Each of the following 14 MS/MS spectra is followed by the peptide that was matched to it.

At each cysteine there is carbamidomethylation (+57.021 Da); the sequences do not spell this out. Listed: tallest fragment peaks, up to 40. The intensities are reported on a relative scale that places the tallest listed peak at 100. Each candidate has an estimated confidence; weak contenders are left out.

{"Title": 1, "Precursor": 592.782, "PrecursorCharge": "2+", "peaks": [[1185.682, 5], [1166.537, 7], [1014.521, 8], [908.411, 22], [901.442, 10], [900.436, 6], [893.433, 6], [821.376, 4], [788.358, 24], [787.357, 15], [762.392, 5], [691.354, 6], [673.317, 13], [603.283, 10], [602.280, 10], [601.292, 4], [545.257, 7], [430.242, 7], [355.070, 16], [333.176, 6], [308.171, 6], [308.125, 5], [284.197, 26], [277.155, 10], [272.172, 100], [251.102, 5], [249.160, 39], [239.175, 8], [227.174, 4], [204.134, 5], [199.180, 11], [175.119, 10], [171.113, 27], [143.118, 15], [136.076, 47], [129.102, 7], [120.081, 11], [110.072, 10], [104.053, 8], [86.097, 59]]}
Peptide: IYSGYVDDPR
Reliability: 90%
Lower-ranked matches: LYSGYVDDPR [5%]
Stretches of unproven order: I1-Y2, G4-Y5, V6-D8
Peak assignments (top candidate):
m/z 86.097: imm(L/I)
m/z 136.076: imm(Y)
m/z 175.119: y1+
m/z 249.160: a2+
m/z 251.102: YS internal
m/z 272.172: y2+
m/z 277.155: b2+
m/z 308.125: YSG internal
m/z 601.292: y5+
m/z 821.376: y7+
m/z 908.411: y8+

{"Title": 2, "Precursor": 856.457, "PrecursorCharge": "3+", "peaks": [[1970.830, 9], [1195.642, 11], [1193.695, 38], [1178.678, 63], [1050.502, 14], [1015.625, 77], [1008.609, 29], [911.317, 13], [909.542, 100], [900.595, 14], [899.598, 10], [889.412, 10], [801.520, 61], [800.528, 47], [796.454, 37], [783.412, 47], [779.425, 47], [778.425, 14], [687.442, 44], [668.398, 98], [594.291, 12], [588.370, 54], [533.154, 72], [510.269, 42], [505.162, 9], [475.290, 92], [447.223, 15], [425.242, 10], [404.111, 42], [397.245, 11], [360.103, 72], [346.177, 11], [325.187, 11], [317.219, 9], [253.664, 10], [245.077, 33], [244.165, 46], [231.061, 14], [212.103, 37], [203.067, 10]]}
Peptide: YSITYFFQPNINAVIQPLDVPK
Reliability: 90%
Lower-ranked matches: none found
Protein: Fe2OG dioxygenase domain-containing protein (NEMVEDRAFT_v1g238327, A7RHL8) | Protein's organism: Nematostella vectensis | Stretches of unproven order: Y1-Q8, P9-I11, N12-A13, P17-V20, P21-K22
Peak assignments:
m/z 244.165: y2+
m/z 325.187: PNI internal
m/z 346.177: b3-H2O+
m/z 425.242: PLDV internal
m/z 447.223: b4-H2O+
m/z 510.269: PNINA internal
m/z 668.398: y6+
m/z 779.425: y7-NH3+
m/z 796.454: y7+
m/z 909.542: y8+
m/z 1008.609: y9+
m/z 1050.502: b8+
m/z 1193.695: y11+

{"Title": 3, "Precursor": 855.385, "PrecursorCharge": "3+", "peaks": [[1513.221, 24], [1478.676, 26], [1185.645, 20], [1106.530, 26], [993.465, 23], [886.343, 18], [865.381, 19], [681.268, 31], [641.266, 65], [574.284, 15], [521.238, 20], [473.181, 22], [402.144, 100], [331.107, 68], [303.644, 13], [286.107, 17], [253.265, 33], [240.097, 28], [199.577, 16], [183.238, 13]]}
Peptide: [Acetyl]-ACGAASVVQEANEEIQAICDQMK
Reliability: 90%
Lower-ranked matches: none found
Protein: Cystatin domain-containing protein (NEMVEDRAFT_v1g188037, A7SC06) | Protein's organism: Nematostella vectensis | Stretches of unproven order: A1-G3, S6-A11, N12-E14, I15-Q16, A17-I18, D20-K23
Peak assignments:
m/z 331.107: b3+
m/z 402.144: b4+
m/z 473.181: b5+
m/z 521.238: y4+
m/z 641.266: b7-H2O+
m/z 681.268: y5+
m/z 865.381: y7+
m/z 1106.530: y9+
m/z 1478.676: y12+

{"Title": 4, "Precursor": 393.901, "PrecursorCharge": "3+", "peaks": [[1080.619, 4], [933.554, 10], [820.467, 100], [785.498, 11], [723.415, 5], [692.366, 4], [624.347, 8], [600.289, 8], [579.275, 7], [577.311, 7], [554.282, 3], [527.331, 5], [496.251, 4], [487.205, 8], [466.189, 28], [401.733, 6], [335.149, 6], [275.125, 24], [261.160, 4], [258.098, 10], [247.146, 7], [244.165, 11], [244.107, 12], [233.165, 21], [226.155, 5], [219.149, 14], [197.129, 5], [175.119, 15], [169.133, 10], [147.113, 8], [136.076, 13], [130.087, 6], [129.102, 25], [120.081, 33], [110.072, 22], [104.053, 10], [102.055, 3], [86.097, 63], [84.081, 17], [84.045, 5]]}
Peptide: VFIPVKDHPK
Reliability: 99%
Lower-ranked matches: none found
Protein: K Homology domain-containing protein (NEMVEDRAFT_v1g96060, A7RWI4) | Protein's organism: Nematostella vectensis | Stretches of unproven order: D7-H8
Peak assignments:
m/z 84.081: imm(K-NH3)
m/z 86.097: imm(L/I)
m/z 110.072: imm(H)
m/z 120.081: imm(F)
m/z 129.102: y1-H2O+
m/z 130.087: y1-NH3+
m/z 147.113: y1+
m/z 169.133: PV-CO internal
m/z 197.129: PV internal
m/z 219.149: a2+
m/z 226.155: y2-H2O+
m/z 233.165: FI-CO internal
m/z 244.165: y2+
m/z 247.146: b2+
m/z 261.160: FI internal
m/z 401.733: y7-H2O++
m/z 496.251: y4+
m/z 577.311: PVKDH internal
m/z 624.347: y5+
m/z 723.415: y6+
m/z 820.467: y7+
m/z 933.554: y8+
m/z 1080.619: y9+

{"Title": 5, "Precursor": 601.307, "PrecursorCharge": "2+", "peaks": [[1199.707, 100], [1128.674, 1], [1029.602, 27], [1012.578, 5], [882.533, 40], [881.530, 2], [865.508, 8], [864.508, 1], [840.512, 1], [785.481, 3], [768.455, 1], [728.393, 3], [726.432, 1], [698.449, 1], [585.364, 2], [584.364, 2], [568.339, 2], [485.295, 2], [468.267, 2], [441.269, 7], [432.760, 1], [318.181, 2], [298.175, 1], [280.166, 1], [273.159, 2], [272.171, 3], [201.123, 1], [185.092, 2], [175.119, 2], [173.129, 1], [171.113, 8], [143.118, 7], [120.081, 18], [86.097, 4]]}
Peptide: ISGTDPEDVIR
Reliability: 90%
Lower-ranked matches: none found
Protein: EF-hand domain-containing protein (NEMVEDRAFT_v1g184228, A7S0P5) | Protein's organism: Nematostella vectensis | Stretches of unproven order: I1-S2, G3-D5, P6-I10
Peak assignments:
m/z 86.097: imm(L/I)
m/z 173.129: a2+
m/z 175.119: y1+
m/z 201.123: b2+
m/z 728.393: y6+

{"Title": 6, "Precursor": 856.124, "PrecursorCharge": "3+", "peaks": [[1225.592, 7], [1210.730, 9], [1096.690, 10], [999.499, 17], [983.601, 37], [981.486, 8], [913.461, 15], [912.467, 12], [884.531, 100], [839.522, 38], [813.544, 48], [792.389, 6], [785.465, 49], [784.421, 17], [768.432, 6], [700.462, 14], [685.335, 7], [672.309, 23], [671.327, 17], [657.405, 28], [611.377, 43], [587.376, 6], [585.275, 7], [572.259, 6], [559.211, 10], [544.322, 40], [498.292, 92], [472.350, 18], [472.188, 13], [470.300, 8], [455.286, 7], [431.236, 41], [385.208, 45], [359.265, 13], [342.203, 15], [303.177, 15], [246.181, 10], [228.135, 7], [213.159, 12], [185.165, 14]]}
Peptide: VLEEEALQSPEMNLVVQLLQQR
Reliability: 99%
Lower-ranked matches: none found
Protein: BTB domain-containing protein (NEMVEDRAFT_v1g248552, A7T1W2) | Protein's organism: Nematostella vectensis | Stretches of unproven order: V1-L2, E4-A6, L7-Q8, P10-E11, Q21-R22
Peak assignments:
m/z 185.165: a2+
m/z 213.159: b2+
m/z 228.135: NL internal
m/z 303.177: y2+
m/z 342.203: b3+
m/z 431.236: y3+
m/z 472.188: PEMN internal
m/z 544.322: y4+
m/z 585.275: PEMNL internal
m/z 657.405: y5+
m/z 671.327: b6+
m/z 768.432: y6-NH3+
m/z 785.465: y6+
m/z 884.531: y7+
m/z 912.467: b8+
m/z 981.486: b9-H2O+
m/z 983.601: y8+
m/z 999.499: b9+
m/z 1096.690: y9+
m/z 1210.730: y10+
m/z 1225.592: b11+

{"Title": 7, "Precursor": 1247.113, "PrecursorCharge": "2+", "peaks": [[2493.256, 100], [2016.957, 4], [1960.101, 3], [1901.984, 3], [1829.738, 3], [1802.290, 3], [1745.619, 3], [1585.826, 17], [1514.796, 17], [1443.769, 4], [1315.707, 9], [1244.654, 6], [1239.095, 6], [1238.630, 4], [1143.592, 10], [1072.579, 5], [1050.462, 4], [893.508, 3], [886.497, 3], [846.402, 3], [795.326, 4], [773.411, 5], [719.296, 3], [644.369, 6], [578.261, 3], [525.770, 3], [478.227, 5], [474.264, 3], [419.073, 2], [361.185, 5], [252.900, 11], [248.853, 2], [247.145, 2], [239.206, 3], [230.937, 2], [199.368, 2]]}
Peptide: DAKYDSDLAAQATAWIEGILGER
Reliability: 99%
Lower-ranked matches: none found
Protein: Transgelin (NEMVEDRAFT_v1g161196, A7RPC0) | Protein's organism: Nematostella vectensis | Stretches of unproven order: D1-Y4, D5-D7, T13-A14, G18-I19, G21-R23
Peak assignments:
m/z 361.185: y3+
m/z 474.264: y4+
m/z 478.227: b4+
m/z 644.369: y6+
m/z 773.411: y7+
m/z 795.326: b7+
m/z 886.497: y8+
m/z 1050.462: b10+
m/z 1072.579: y9+
m/z 1244.654: y11+
m/z 1315.707: y12+
m/z 1443.769: y13+
m/z 1514.796: y14+
m/z 1585.826: y15+

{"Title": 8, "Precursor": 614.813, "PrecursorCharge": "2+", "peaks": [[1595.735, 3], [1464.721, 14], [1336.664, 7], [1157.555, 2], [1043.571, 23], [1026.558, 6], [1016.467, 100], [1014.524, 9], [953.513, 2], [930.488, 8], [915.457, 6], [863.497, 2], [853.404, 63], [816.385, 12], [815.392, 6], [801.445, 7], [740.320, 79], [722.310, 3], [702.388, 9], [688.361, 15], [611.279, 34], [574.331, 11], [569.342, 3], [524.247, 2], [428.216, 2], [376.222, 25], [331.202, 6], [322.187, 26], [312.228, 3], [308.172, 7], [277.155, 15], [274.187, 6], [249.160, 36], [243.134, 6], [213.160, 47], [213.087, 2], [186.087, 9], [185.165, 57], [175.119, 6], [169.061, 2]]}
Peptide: VLYIESSDFR
Reliability: 99%
Lower-ranked matches: none found
Protein: Probable glutamine--tRNA ligase (NEMVEDRAFT_v1g167786, A7S8N2) | Protein's organism: Nematostella vectensis | Stretches of unproven order: V1-L2, S7-D8
Peak assignments:
m/z 175.119: y1+
m/z 185.165: a2+
m/z 213.160: b2+
m/z 243.134: IE internal
m/z 249.160: LY-CO internal
m/z 277.155: LY internal
m/z 322.187: y2+
m/z 376.222: b3+
m/z 524.247: y4+
m/z 611.279: y5+
m/z 722.310: y6-H2O+
m/z 740.320: y6+
m/z 853.404: y7+
m/z 1016.467: y8+

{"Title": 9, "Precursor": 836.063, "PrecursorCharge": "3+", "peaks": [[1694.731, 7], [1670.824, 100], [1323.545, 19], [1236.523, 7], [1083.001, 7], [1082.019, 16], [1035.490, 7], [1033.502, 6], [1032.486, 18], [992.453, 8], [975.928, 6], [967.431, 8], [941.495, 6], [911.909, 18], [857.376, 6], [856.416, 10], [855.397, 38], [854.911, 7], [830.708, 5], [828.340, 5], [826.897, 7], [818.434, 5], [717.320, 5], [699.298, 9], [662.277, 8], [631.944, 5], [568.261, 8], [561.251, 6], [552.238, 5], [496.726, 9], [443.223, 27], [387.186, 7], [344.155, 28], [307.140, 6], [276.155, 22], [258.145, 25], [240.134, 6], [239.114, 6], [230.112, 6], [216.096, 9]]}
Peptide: NTQVLQKEEISDEHGVMYEEK
Reliability: 99%
Lower-ranked matches: none found
Protein: Hyaluronan/mRNA-binding protein domain-containing protein (NEMVEDRAFT_v1g240667, A7RTY8) | Protein's organism: Nematostella vectensis | Stretches of unproven order: N1-T2, E9-I10, Y18-E19, E20-K21
Peak assignments:
m/z 216.096: b2+
m/z 230.112: TQ internal
m/z 258.145: y2-H2O+
m/z 276.155: y2+
m/z 344.155: b3+
m/z 387.186: y3-H2O+
m/z 443.223: b4+
m/z 496.726: y8++
m/z 552.238: y9-H2O++
m/z 561.251: y9++
m/z 568.261: y4+
m/z 662.277: y11++
m/z 699.298: y5+
m/z 854.911: b15++
m/z 855.397: y7+
m/z 911.909: y15++
m/z 941.495: b8+
m/z 967.431: y16-NH3++
m/z 975.928: y16++
m/z 992.453: y8+
m/z 1032.486: y17++
m/z 1082.019: y18++
m/z 1236.523: y10+
m/z 1323.545: y11+
m/z 1694.731: y14+

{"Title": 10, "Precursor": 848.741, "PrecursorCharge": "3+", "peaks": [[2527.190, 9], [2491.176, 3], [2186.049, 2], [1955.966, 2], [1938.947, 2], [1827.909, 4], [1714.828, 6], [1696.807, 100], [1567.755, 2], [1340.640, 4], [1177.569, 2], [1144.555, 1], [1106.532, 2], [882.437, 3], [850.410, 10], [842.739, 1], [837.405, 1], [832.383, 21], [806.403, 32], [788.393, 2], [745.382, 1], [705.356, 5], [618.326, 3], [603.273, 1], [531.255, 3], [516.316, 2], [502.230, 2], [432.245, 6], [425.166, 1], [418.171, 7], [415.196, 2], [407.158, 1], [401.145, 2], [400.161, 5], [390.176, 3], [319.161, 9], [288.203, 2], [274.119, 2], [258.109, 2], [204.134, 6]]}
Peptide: QETTEQLFNIYASHHNDVEIR
Reliability: 99%
Lower-ranked matches: none found
Protein: Vitellogenin domain-containing protein (NEMVEDRAFT_v1g84136, A7RK90) | Protein's organism: Nematostella vectensis | Stretches of unproven order: Q1-E2, T4-E5, N9-I10, S13-H14, N16-D17, V18-E19, I20-R21
Peak assignments:
m/z 258.109: b2+
m/z 288.203: y2+
m/z 516.316: y4+
m/z 745.382: y6+
m/z 842.739: precursor-H2O+++
m/z 882.437: y7+
m/z 1106.532: y9+
m/z 1177.569: y10+
m/z 1340.640: y11+
m/z 1567.755: y13+
m/z 1696.807: y14-H2O+
m/z 1714.828: y14+
m/z 1827.909: y15+
m/z 1938.947: y16-NH3+
m/z 1955.966: y16+
m/z 2186.049: y18+

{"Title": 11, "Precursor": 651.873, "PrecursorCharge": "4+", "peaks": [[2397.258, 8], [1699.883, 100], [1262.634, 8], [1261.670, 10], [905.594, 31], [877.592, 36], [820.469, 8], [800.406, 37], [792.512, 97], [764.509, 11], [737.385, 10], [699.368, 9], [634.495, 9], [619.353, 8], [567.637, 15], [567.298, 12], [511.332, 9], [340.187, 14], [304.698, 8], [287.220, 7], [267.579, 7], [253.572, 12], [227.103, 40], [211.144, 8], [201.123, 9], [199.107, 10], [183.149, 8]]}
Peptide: LRQIPLALPELVSNFITHNLGMK
Reliability: 90%
Lower-ranked matches: none found
Protein: Spermatogenesis-associated protein 20-like TRX domain-containing protein (NEMVEDRAFT_v1g171824, A7SLB5) | Protein's organism: Nematostella vectensis | Stretches of unproven order: L1-I4, L6-A7, P9-I16, H18-K23
Peak assignments:
m/z 183.149: IP-CO internal
m/z 199.107: PE-CO internal
m/z 211.144: IP internal
m/z 227.103: PE internal
m/z 304.698: b5++
m/z 340.187: LPE internal
m/z 511.332: b4+
m/z 567.298: y15+++
m/z 567.637: y15+++ isotope
m/z 699.368: y6+
m/z 764.509: a7+
m/z 792.512: b7+
m/z 800.406: y7+
m/z 905.594: b8+
m/z 1699.883: y15+

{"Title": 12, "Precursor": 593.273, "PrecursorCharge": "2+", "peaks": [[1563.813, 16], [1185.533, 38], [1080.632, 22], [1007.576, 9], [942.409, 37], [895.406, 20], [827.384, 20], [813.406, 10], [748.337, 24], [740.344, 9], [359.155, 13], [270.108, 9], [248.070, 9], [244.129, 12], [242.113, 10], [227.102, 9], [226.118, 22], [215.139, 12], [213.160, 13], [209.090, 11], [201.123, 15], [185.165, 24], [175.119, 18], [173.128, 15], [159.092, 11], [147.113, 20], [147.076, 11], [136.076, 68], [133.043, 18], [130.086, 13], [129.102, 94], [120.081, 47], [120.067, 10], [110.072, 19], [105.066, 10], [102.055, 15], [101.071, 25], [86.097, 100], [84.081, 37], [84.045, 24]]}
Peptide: DKDSFWMTR
Reliability: 99%
Lower-ranked matches: none found
Protein: Uncharacterized protein (NEMVEDRAFT_v1g186733, A7S7W1) | Protein's organism: Nematostella vectensis | Stretches of unproven order: D1-K2, F5-T8
Peak assignments:
m/z 84.081: imm(K-NH3)
m/z 120.081: imm(F)
m/z 159.092: imm(W)
m/z 175.119: y1+
m/z 226.118: b2-H2O+
m/z 227.102: b2-NH3+
m/z 244.129: b2+
m/z 359.155: b3+
m/z 740.344: y5+
m/z 827.384: y6+
m/z 942.409: y7+
m/z 1185.533: precursor+

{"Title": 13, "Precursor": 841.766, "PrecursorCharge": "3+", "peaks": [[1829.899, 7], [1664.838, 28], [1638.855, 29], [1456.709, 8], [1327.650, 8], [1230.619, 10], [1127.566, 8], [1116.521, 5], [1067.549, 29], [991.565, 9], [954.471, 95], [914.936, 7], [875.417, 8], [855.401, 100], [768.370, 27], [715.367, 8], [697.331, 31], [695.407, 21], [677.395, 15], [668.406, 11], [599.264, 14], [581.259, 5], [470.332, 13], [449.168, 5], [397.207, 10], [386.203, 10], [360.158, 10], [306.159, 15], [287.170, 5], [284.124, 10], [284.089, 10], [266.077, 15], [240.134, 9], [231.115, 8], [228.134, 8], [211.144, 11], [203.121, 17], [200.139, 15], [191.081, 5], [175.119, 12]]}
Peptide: EKQPIVPGELSDYIVSAYVEMR
Reliability: 90%
Lower-ranked matches: none found
Protein: DNA replication licensing factor MCM7 (MCM7, A7SEF9) | Protein's organism: Nematostella vectensis | Stretches of unproven order: E1-Q3, P4-V6, P7-D12, Y18-E20
Peak assignments:
m/z 175.119: y1+
m/z 211.144: PI internal
m/z 240.134: b2-H2O+
m/z 284.124: PGE internal
m/z 306.159: y2+
m/z 360.158: VEM internal
m/z 386.203: b3+
m/z 397.207: PGEL internal
m/z 599.264: PGELSD internal
m/z 677.395: b6-H2O+
m/z 695.407: b6+
m/z 697.331: y5+
m/z 768.370: y6+
m/z 855.401: y7+
m/z 914.936: y16++
m/z 954.471: y8+
m/z 1067.549: y9+
m/z 1230.619: y10+

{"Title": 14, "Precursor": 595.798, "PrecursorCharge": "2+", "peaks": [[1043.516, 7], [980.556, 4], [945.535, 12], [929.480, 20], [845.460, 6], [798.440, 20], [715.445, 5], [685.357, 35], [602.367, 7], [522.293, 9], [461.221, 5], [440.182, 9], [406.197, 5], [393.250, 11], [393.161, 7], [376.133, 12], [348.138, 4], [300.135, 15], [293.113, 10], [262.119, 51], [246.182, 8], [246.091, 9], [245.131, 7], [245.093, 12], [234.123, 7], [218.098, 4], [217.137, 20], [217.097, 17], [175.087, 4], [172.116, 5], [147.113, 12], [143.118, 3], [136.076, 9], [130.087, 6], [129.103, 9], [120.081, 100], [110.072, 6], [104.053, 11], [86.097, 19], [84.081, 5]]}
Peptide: FNMLYEFVK
Reliability: 99%
Lower-ranked matches: none found
Protein: Eukaryotic translation initiation factor 5 (NEMVEDRAFT_v1g99103, A7RZU8) | Protein's organism: Nematostella vectensis | Stretches of unproven order: none
Peak assignments:
m/z 84.081: imm(K-NH3)
m/z 86.097: imm(L/I)
m/z 104.053: imm(M)
m/z 120.081: imm(F)
m/z 129.103: y1-H2O+
m/z 130.087: y1-NH3+
m/z 136.076: imm(Y)
m/z 147.113: y1+
m/z 217.137: ML-CO internal
m/z 218.098: NM-CO internal
m/z 234.123: a2+
m/z 245.093: b2-NH3+
m/z 245.131: ML internal
m/z 246.091: NM internal
m/z 246.182: y2+
m/z 262.119: b2+
m/z 293.113: YE internal
m/z 376.133: b3-NH3+
m/z 393.161: b3+
m/z 393.250: y3+
m/z 406.197: LYE internal
m/z 440.182: YEF internal
m/z 522.293: y4+
m/z 685.357: y5+
m/z 798.440: y6+
m/z 929.480: y7+
m/z 1043.516: y8+

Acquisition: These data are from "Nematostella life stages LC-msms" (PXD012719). The biological material was derived from Nematostella vectensis. Proteins were subjected to digestion with trypsin. Which instrument? Q Exactive. Charge deconvolution was applied to those fragments whose charge was readable.